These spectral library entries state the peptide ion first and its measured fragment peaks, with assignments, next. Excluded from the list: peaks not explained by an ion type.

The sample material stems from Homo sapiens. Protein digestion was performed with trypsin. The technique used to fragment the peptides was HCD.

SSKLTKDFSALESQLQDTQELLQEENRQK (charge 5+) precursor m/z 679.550
101.0715; 50% <Imm-Q>
102.0556; 27% <Imm-E>
120.0813; 76% <Imm-F>
129.1026; 100% <y1-H2O>
130.0863; 20% <y1-NH3>
147.1128; 29% <y1>
517.2984; 18% <b5>
579.3167; 16% <y9²⁺>
643.8386; 9% <y10²⁺>
654.3447; 16% <b12²⁺>
674.3572; 17% <y5>
688.8630; 13% <b13-H2O²⁺>
758.3882; 23% <y12²⁺>
803.3982; 33% <y6>
815.9027; 31% <y13²⁺>
871.4268; 25% <y14-NH3²⁺>
879.9303; 14% <y14²⁺>
907.4747; 14% <b8>
913.4516; 8% <y7-H2O>
914.4301; 8% <y7-NH3>
931.4644; 28% <y7>
936.4719; 8% <y15²⁺>
1044.5479; 24% <y8>
1157.6185; 13% <y9>
Est. probability: 99%

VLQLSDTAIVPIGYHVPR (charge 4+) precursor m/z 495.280
101.0716; 32% <Imm-Q>
110.0719; 33% <Imm-H>
112.0873; 9% <Imm-R-NH3>
136.0759; 59% <Imm-Y>
145.0974; 7% <internal-TA-CO>
157.1342; 17% <internal-AI-CO>
173.0926; 7% <internal-TA>
173.1288; 25% <internal-LS-CO>
175.1189; 52% <y1>
183.1131; 8% <internal-LS-H2O>
183.1493; 93% <internal-PI-CO>
185.1284; 7% <internal-AI>
185.1650; 79% <a2>
197.1283; 7% <internal-VP>
201.1237; 36% <internal-LS>
211.1449; 17% <internal-PI>
213.1595; 36% <b2>
242.1498; 26% <internal-LQ>
254.6539; 9% <y4²⁺>
255.1439; 8% <y2-NH3>
268.1653; 7% <internal-PIG>
272.1715; 51% <y2>
341.2178; 26% <b3>
358.1512; 23% <internal-GYH>
364.6962; 8% <y6²⁺>
371.2381; 25% <y3>
421.2391; 8% <y7²⁺>
421.7395; 8% <y7²⁺ 13C>
457.2192; 16% <internal-GYHV>
469.7643; 92% <y8²⁺>
508.3011; 29% <y4>
568.2867; 18% <internal-PIGYH>
667.3534; 16% <internal-PIGYHV>
728.3829; 100% <y6>
810.4355; 7% <b8-H2O>
841.4725; 35% <y7>
938.5194; 51% <y8>
Est. probability: 90%

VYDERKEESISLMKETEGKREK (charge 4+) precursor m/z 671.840
102.0559; 10% <Imm-E>
129.1030; 100% <y1-H2O>
130.0866; 9% <y1-NH3>
136.0764; 80% <Imm-Y>
147.1132; 8% <y1>
235.1449; 39% <a2>
263.1404; 11% <b2>
552.8061; 9% <y9²⁺>
617.3757; 18% <y5>
618.3267; 14% <y10²⁺>
718.3807; 18% <y12²⁺>
746.4138; 13% <y6>
769.7369; 12% <y19³⁺>
808.0830; 15% <y20³⁺>
808.4199; 33% <y20³⁺ 13C>
847.4711; 26% <y7>
862.4381; 15% <y21³⁺>
862.7719; 28% <y21³⁺ 13C>
958.5023; 8% <y8-H2O>
959.4850; 9% <y8-NH3>
976.5079; 31% <y8>
1104.6101; 18% <y9>
1235.6439; 8% <y10>
Est. probability: 90%